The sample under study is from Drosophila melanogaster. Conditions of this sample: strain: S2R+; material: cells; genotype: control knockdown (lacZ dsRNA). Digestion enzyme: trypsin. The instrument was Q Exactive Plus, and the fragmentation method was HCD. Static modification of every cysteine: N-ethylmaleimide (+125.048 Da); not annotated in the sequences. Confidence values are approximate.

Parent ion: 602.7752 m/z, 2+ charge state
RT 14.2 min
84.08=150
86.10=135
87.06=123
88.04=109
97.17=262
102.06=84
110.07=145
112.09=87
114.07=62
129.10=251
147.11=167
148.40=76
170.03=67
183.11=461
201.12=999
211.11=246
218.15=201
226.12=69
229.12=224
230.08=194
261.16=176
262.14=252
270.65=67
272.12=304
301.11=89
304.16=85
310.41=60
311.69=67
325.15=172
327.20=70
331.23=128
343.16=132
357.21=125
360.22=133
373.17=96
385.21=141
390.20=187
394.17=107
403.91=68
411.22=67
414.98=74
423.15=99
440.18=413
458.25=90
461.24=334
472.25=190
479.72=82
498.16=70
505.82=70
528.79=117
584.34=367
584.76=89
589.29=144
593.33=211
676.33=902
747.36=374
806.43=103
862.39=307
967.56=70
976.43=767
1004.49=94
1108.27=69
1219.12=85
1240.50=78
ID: EVNDASQAQDK (confidence 0.99)
Mods: none; Intensity explained: 57%; Bonds covered: 9 of 10; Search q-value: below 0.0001; From protein: Anillin (scra, Q9V4P1); Neutral mass: 1203.536 Da; Residues whose order the peaks leave open: E1-V2
Fragment assignments: 84.08 [Imm-K-NH3], 87.06 [Imm-N], 88.04 [Imm-D], 102.06 [a1], 129.10 [y1-H2O], 147.11 [y1], 201.12 [a2], 211.11 [b2-H2O], 229.12 [b2], 230.08 [internal ND], 262.14 [y2], 301.11 [internal NDA], 325.15 [b3-H2O], 343.16 [b3], 373.17 [y3-NH3], 390.20 [y3], 440.18 [b4-H2O], 461.24 [y4], 479.72 [y9-H2O^2], 589.29 [y5], 676.33 [y6], 747.36 [y7], 862.39 [y8], 976.43 [y9]